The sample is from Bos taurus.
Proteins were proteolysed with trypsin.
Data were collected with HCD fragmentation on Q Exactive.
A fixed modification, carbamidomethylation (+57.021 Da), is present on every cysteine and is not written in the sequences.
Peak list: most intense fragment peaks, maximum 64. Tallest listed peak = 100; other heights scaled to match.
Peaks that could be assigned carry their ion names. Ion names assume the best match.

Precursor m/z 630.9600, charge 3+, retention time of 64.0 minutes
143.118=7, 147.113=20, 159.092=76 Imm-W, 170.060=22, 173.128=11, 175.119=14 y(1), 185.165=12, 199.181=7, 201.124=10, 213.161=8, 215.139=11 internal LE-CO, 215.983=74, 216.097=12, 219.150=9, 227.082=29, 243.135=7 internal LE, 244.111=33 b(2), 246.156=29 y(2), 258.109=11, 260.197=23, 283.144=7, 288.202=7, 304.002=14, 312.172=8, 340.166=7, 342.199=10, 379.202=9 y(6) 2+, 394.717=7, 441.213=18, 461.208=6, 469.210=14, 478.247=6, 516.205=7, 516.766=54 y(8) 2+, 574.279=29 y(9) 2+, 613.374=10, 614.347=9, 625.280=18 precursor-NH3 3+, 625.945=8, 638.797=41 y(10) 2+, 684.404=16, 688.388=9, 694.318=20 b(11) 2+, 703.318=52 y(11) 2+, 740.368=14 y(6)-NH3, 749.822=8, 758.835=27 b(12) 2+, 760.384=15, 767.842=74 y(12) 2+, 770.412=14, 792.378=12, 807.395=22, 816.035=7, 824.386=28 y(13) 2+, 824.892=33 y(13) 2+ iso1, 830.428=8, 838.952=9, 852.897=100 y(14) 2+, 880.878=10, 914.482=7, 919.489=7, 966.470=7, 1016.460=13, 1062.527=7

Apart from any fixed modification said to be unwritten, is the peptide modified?
No modifications to list.

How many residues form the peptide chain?
Residues: 15.

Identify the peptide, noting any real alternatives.
WGLEEEDFQPREEAR
Estimated confidence: very high

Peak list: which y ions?
y1, y2, y6, y8, y9, y10, y11, y12, y13 and y14.

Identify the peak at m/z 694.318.
m/z 694.318 is assigned as b(11) 2+, that is, the first 11 residues (WGLEEEDFQPR), charge 2+.

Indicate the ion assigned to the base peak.
m/z 852.897 is identified as y(14) 2+, representing the last 14 residues (GLEEEDFQPREEAR), charge 2+.

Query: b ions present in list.
b2, b11 and b12.